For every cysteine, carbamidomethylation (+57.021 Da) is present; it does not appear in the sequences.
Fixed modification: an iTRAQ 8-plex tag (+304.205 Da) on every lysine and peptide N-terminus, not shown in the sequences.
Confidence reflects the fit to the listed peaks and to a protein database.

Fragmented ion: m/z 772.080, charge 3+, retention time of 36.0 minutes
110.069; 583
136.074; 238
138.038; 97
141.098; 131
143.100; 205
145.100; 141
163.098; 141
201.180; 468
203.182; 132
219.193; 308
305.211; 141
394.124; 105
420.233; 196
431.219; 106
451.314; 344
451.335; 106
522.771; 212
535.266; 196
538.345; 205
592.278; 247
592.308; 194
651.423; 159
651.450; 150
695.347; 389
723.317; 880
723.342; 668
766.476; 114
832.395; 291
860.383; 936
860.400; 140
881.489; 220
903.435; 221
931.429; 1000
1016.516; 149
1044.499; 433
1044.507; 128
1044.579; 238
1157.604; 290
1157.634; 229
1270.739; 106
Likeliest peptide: DN(deam)GMHALIIYDDLSK
Posterior probability: 99%
Alternative assignments: none found
PTMs: deamidation on N2
Chemical formula: C88[13C]14H164N24[15N]2O32S
Intensity explained: 61%
Cleavages seen: 14 of 14
Organism: Arachis hypogaea
Order not shown by the fragments: none
Ion assignments: 451.314 is y1; 538.345 is y2; 651.423 is y3; 766.476 is y4; 881.489 is y5; 522.771 is y6++; 1157.634 is y7; 1270.739 is y8; 420.233 is b1; 535.266 is b2; 592.278 is b3; 723.317 is b4; 860.383 is b5; 931.429 is b6; 1044.507 is b7; 1157.604 is b8; 832.395 is b12++; 394.124 is YDD internal; 110.069 is imm. H; 136.074 is imm. Y; 305.211 is cleaved tag

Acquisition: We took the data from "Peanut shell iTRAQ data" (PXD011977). The sample was sourced from Arachis hypogaea. Recorded for this sample: run type: fraction series; material: shell; extract: high-pH reversed-phase peptide fraction; itraq channels: mixed treatment conditions. Protein digestion was performed with trypsin. MS instrument: TripleTOF 5600.